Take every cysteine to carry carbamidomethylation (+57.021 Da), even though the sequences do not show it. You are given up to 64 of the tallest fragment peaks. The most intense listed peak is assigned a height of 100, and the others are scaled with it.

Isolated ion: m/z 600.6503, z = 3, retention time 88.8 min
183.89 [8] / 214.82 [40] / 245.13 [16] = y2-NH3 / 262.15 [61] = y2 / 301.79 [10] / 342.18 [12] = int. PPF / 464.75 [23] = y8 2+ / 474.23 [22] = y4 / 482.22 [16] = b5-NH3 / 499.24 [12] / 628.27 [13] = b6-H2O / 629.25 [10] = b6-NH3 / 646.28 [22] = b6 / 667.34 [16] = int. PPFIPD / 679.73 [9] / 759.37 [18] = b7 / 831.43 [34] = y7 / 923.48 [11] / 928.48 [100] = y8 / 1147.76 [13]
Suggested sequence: QLEAGM(ox)LIPPFIPDSR
ID confidence: highly likely, 90%
Modified residues: oxidation on M6; Molecular formula: C81H130N20O24S; Bonds covered: 6 of 15; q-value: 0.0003; Protein match: Rhodopsin kinase GRK1 (Grk1, Q9WVL4); Residues: 462-477; Organism: Mus musculus; Neutral mass: 1798.929 Da; Order not fixed by the main ion series: Q1-M6, P10-I12, P13-D14, S15-R16

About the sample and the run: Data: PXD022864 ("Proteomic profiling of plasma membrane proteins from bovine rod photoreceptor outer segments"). The study's record names Bos taurus and Mus musculus. Experimental condition: material: retina serial section; section number: 2. The protein sample was treated with trypsin for digestion. The mass spectrometer used was Q Exactive HF, with HCD as the fragmentation method.